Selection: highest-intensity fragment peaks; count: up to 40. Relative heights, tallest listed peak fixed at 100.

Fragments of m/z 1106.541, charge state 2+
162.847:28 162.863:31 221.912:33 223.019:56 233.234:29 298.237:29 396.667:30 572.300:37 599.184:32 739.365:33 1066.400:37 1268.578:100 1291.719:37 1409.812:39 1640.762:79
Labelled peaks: 1268.578 is y12, 1640.762 is y16, 572.300 is b6
Proposed sequence: SGVNTLTTAVGEETGTNTGKM[Oxidation]K
Reliability: 0.60

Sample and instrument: Sampled organism(s): Nitrososphaera viennensis EN76. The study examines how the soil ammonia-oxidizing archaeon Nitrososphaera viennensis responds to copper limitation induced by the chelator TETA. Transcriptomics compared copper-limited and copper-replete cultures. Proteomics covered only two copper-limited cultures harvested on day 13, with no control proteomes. Sample details: strain: EN76; material: cells; treatment: copper limitation (TETA chelator); time: 13 days; extract: TRIzol protein extract. Digest: trypsin. Spectra were acquired on Q Exactive Plus. Processing: isotope clusters collapsed and converted to charge 1; other peaks left as measured.